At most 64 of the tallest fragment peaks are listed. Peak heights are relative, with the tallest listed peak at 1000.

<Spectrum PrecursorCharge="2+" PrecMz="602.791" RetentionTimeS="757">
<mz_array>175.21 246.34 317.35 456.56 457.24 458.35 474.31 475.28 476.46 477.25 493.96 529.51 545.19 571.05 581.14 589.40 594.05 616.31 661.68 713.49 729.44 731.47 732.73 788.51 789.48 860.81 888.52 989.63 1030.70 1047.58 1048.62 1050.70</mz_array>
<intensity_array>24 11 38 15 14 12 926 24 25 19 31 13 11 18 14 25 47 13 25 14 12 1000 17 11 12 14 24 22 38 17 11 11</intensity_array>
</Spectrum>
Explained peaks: 317.35 a1, 474.31 y4 or b2, 594.05 parent-H2O²⁺, 731.47 y7
Best candidate: [TMT6plex]-DEADADLIN (confidence 0.30)
Observed mass: 1203.567 Da

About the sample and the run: The analysed material came from Mus musculus. Enzyme used for proteolysis: trypsin. Peptides were fragmented with CID and the spectra were recorded on Orbitrap Fusion. The fragment scans are low resolution (about ±0.5 m/z).